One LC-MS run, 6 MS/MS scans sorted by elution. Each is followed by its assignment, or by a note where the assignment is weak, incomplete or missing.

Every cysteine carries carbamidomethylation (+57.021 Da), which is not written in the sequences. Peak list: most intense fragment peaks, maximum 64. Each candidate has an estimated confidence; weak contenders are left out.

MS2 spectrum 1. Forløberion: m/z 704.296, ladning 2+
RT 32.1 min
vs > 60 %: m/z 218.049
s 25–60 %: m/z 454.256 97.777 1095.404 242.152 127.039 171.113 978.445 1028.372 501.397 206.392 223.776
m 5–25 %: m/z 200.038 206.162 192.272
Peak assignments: y10 = 1095.404 | b2 +LG = 171.113 | b3 +A = 242.152
Peptide call: LGAASDSDDNEDKA [0.60]

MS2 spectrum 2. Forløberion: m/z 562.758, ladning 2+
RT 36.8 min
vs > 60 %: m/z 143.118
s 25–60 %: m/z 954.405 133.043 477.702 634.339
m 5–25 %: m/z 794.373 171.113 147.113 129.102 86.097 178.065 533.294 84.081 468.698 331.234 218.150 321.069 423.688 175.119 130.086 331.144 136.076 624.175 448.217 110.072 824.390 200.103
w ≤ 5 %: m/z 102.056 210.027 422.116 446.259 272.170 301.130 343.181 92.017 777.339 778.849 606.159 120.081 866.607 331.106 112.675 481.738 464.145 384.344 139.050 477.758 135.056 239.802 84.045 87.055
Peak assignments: y1 +K = 147.113 | y2 +A = 218.150 | y3 +L = 331.234 | y4 +D = 446.259 | y5 +S = 533.294 | y6 +T = 634.339 | y7 +C = 794.373 | y8 +C = 954.405 | y8(2+) = 477.702 | b2 +AV = 171.113 | b3 +C = 331.144 | y1-H2O = 129.102 | y1-NH3 = 130.086 | y7-NH3 = 777.339 | y8-H2O(2+) = 468.698 | a2 = 143.118 | CC internal = 321.069 | CCT internal = 422.116 | CTSD internal = 464.145 | Imm-K-NH3 = 84.081 | Imm-L/I = 86.097 | Imm-C(cam) = 133.043
Peptide call: AVCCTSDLAK [0.99]

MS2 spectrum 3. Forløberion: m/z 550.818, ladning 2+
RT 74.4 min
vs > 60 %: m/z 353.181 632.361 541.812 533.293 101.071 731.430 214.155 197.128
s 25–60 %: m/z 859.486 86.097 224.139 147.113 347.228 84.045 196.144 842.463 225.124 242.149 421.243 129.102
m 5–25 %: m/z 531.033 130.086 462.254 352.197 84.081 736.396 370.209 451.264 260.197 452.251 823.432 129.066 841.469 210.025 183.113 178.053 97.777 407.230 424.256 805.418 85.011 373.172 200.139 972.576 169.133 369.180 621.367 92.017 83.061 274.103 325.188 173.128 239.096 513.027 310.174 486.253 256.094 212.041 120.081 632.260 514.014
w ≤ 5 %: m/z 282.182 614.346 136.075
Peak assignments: y1 +K = 147.113 | y2 +L = 260.197 | y3 +S = 347.228 | y4 +D = 462.254 | y5 +A = 533.293 | y6 +V = 632.361 | y7 +V = 731.430 | y8 +Q = 859.486 | y9 +L = 972.576 | b2 +QL = 242.149 | b3 +Q = 370.209 | y1-H2O = 129.102 | y1-NH3 = 130.086 | y6-H2O = 614.346 | y8-H2O = 841.469 | y8-NH3 = 842.463 | y8-H2O(2+) = 421.243 | b2-H2O = 224.139 | b2-NH3 = 225.124 | b3-H2O = 352.197 | b3-NH3 = 353.181 | b4-H2O = 451.264 | b4-NH3 = 452.251 | b6-H2O = 621.367 | b7-H2O = 736.396 | b8-H2O = 823.432 | a1 = 101.071 | a2 = 214.155 | precursor-H2O(2+) = 541.812 | ADS-H2O internal = 256.094 | ADS internal = 274.103 | VADS internal = 373.172 | Imm-Q-NH3 = 84.045 | Imm-K-NH3 = 84.081 | Imm-L/I = 86.097
Peptide call: QLQVVADSLK [0.99]

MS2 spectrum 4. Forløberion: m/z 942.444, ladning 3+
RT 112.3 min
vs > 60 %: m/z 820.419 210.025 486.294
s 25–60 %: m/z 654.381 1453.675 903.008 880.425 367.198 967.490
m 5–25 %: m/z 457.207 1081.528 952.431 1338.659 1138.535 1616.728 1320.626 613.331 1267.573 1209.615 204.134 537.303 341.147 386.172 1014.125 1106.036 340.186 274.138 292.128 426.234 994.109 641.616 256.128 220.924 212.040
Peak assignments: y2 +GK = 204.134 | y3 +Y = 367.198 | y5 +GI = 537.303 | y8 +PGE = 820.419 | y9 +F = 967.490 | y10 +N = 1081.528 | b3 +SVS = 274.138 | b11 = 1209.615 | b12 +E = 1338.659 | b13 +D = 1453.675 | b14 +Y = 1616.728 | b3-H2O = 256.128 | b12-H2O = 1320.626 | YQ internal = 292.128 | PGEG internal = 341.147
Peptide call: SVSVEPRPEEVEDYQNFPGEGIYGK [0.90]

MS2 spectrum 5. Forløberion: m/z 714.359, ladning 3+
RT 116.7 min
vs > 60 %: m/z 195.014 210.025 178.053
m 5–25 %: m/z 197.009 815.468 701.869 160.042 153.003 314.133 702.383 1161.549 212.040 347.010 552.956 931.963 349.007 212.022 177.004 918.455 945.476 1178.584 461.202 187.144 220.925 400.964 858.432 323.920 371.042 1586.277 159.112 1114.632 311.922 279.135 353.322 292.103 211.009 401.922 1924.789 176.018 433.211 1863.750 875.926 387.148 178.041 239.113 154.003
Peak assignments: y2 +YP = 279.135 | b10 = 945.476 | b12 +SE = 1161.549 | b14(2+) +KI = 701.869 | b17(2+) +PTD = 858.432 | b18(2+) +F = 931.963
Peptide call: KGGPNFGSTVSEKIPTDFYP [0.90]

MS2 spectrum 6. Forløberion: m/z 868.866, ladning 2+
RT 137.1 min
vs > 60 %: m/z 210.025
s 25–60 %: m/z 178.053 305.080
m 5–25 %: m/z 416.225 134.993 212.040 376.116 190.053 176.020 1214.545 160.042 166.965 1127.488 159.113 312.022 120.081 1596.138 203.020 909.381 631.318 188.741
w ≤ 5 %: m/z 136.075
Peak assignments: y4 = 416.225 | y6 +SQ = 631.318 | y11 = 1214.545 | b1 +[Acetyl]-M[Oxidation] = 190.053 | b2 +D = 305.080 | b3 +A = 376.116 | Imm-F = 120.081
Peptide call: [Acetyl]-M[Oxidation]DAFSSFFDSQPGSR [0.90]

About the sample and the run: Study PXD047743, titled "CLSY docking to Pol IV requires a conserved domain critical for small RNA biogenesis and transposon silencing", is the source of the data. Sample: Arabidopsis thaliana. Proteins were proteolysed with trypsin. The spectra were recorded on Q Exactive.